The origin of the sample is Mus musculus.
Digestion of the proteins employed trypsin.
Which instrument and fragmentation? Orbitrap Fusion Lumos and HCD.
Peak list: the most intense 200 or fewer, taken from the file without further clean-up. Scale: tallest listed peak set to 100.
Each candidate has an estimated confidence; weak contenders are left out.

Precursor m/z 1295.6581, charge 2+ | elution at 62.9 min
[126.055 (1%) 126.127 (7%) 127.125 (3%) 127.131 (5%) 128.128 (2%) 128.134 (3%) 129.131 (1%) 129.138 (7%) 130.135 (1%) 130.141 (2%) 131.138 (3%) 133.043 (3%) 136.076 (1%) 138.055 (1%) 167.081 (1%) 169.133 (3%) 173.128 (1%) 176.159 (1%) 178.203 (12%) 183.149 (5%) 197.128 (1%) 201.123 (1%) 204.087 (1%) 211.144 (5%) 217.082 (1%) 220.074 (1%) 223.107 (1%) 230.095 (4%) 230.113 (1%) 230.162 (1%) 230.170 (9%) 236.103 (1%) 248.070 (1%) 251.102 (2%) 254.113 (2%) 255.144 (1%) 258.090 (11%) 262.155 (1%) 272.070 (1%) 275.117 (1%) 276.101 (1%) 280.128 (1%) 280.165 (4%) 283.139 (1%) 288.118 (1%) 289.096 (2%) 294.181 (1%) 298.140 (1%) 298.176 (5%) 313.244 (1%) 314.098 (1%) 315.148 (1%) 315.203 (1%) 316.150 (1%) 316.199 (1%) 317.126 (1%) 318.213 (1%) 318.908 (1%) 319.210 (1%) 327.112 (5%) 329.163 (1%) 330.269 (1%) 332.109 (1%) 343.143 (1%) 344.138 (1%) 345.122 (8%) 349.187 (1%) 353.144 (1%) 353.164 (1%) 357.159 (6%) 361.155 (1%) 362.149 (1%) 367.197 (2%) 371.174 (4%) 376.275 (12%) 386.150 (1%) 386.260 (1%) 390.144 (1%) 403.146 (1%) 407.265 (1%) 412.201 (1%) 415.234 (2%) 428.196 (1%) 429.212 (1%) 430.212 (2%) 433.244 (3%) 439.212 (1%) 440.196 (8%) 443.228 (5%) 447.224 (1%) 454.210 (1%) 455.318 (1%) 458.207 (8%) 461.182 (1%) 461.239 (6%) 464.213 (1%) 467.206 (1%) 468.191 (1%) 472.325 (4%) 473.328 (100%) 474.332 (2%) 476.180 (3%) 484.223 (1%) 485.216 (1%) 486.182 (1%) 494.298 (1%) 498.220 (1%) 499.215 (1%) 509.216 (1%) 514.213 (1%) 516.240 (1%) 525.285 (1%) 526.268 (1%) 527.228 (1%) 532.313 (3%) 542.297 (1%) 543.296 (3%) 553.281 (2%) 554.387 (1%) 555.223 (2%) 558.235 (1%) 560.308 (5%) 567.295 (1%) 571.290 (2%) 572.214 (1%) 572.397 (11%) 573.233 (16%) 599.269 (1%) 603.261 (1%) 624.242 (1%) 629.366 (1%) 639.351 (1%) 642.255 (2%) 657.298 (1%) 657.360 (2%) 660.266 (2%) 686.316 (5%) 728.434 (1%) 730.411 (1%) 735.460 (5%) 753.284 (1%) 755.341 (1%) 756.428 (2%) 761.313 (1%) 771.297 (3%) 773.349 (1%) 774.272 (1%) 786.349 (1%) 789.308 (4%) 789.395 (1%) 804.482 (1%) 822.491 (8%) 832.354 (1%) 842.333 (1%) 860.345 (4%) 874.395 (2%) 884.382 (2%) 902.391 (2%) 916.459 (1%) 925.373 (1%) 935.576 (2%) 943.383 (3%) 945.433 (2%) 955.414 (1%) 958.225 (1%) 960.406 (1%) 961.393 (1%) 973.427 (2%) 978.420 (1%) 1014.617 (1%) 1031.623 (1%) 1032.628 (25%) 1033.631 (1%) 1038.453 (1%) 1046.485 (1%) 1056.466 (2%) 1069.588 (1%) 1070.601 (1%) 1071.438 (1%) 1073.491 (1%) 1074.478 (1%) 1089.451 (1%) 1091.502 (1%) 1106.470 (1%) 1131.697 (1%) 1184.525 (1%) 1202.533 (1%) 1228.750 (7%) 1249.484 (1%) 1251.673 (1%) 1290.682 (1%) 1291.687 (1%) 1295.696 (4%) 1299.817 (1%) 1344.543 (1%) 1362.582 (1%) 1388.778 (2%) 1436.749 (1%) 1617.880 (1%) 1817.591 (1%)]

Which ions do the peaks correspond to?
ion	m/z
y1	376.275
y2	473.328
y3	572.397
y4	735.460
y5	822.491
y6	935.576
y7	1032.628
y8	1131.697
y9	1228.750
y10	1388.778
y12	1617.880
b2	211.144
b3	371.174
b4	458.207
b5	571.290
b6	686.316
b7	773.349
b8	902.391
b9	973.427
b10	1074.478
b11	1202.533
y2-H2O	455.318
y3-H2O	554.387
y5-H2O	804.482
y7-H2O	1014.617
b3-H2O	353.164
b4-H2O	440.196
b5-H2O	553.281
b7-H2O	755.341
b8-H2O	884.382
b9-H2O	955.414
b10-H2O	1056.466
b11-H2O	1184.525
b12-H2O	1344.543
a2	183.149
a4	430.212
a5	543.296
a8	874.395
a9	945.433
a10	1046.485
internal PV-CO	169.133
internal SL-CO	173.128
internal PV	197.128
internal SL	201.123
internal SE	217.082
internal C(cam)S-CO	220.074
internal SY-CO	223.107
internal PC(cam)-CO	230.095
internal TQ	230.113
internal C(cam)S	248.070
internal SY	251.102
internal PC(cam)	258.090
internal PLS-H2O	280.165
internal SEA	288.118
internal QC(cam)	289.096
internal PVP	294.181
internal SLD-H2O	298.140
internal PLS	298.176
internal DSE-H2O	314.098
internal SLD	316.150
internal PC(cam)S-H2O	327.112
internal DSE	332.109
internal C(cam)SL-H2O	343.143
internal PC(cam)S	345.122
internal C(cam)PV	357.159
internal C(cam)SL	361.155
internal QC(cam)P	386.150
internal TQC(cam)	390.144
internal DSEA	403.146
internal PVPL	407.265
internal SYVP	447.224
internal C(cam)PVP	454.210
internal ATQC(cam)	461.182
internal PLSY	461.239
internal C(cam)SLD	476.180
internal QC(cam)PV	485.216
internal PVPLS	494.298
internal PLSYV	560.308
internal PC(cam)SLD	573.233
internal PVPLSY	657.360
internal PC(cam)SLDS	660.266
immonium C(cam)	133.043
immonium Y	136.076
whole tag	230.170
reporter ion	126.127
reporter ion	127.125
reporter ion	127.131
reporter ion	128.128
reporter ion	128.134
reporter ion	129.131
reporter ion	129.138
reporter ion	130.135
reporter ion	130.141
reporter ion	131.138
y2 13C	474.332
y7 13C	1033.631

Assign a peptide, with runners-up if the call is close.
{"LPC(cam)SLDSEATQC(cam)PVPLSYVPK(tmt)": "99%"}

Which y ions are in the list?
y1, y2, y3, y4, y5, y6, y7, y8, y9, y10 and y12.

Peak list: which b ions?
b2, b3, b4, b5, b6, b7, b8, b9, b10 and b11.